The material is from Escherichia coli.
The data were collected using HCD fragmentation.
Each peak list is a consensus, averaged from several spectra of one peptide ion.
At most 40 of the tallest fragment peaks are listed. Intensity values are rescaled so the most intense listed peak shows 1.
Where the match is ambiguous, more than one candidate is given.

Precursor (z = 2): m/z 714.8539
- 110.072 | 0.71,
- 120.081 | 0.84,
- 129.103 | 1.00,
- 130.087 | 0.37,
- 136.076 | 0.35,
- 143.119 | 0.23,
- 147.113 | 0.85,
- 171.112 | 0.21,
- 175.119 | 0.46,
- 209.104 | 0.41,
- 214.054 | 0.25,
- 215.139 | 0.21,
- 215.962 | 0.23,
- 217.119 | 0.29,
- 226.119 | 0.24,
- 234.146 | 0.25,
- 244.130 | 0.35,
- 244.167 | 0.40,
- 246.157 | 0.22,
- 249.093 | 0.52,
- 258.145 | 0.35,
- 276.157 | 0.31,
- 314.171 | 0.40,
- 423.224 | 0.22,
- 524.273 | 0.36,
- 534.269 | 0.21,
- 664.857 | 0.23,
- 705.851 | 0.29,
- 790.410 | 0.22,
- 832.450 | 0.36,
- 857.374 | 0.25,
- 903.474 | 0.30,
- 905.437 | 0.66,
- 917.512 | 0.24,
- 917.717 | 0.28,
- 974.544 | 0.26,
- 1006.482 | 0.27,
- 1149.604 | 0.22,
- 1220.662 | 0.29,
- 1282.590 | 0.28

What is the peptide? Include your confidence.
1. YRDEIIDTFEK (prob. 0.99)

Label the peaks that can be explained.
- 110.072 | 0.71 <unassigned>,
- 120.081 | 0.84 <F immonium>,
- 129.103 | 1.00 <y1-H2O>,
- 130.087 | 0.37 <y1-NH3>,
- 136.076 | 0.35 <Y immonium>,
- 143.119 | 0.23 <unassigned>,
- 147.113 | 0.85 <y1>,
- 171.112 | 0.21 <unassigned>,
- 175.119 | 0.46 <unassigned>,
- 209.104 | 0.41 <unassigned>,
- 214.054 | 0.25 <unassigned>,
- 215.139 | 0.21 <unassigned>,
- 215.962 | 0.23 <unassigned>,
- 217.119 | 0.29 <unassigned>,
- 226.119 | 0.24 <unassigned>,
- 234.146 | 0.25 <unassigned>,
- 244.130 | 0.35 <unassigned>,
- 244.167 | 0.40 <unassigned>,
- 246.157 | 0.22 <unassigned>,
- 249.093 | 0.52 <unassigned>,
- 258.145 | 0.35 <y2-H2O>,
- 276.157 | 0.31 <y2>,
- 314.171 | 0.40 <unassigned>,
- 423.224 | 0.22 <y3>,
- 524.273 | 0.36 <y4>,
- 534.269 | 0.21 <unassigned>,
- 664.857 | 0.23 <unassigned>,
- 705.851 | 0.29 <p-H2O^2>,
- 790.410 | 0.22 <b6>,
- 832.450 | 0.36 <unassigned>,
- 857.374 | 0.25 <unassigned>,
- 903.474 | 0.30 <unassigned>,
- 905.437 | 0.66 <b7>,
- 917.512 | 0.24 <unassigned>,
- 917.717 | 0.28 <unassigned>,
- 974.544 | 0.26 <unassigned>,
- 1006.482 | 0.27 <b8>,
- 1149.604 | 0.22 <unassigned>,
- 1220.662 | 0.29 <unassigned>,
- 1282.590 | 0.28 <b10>

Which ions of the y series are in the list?
y1, y2, y3 and y4.

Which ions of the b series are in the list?
b6, b7, b8 and b10.

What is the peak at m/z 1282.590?
mz=1282.590; ion=b10; description=the first 10 residues (YRDEIIDTFE), charge 1+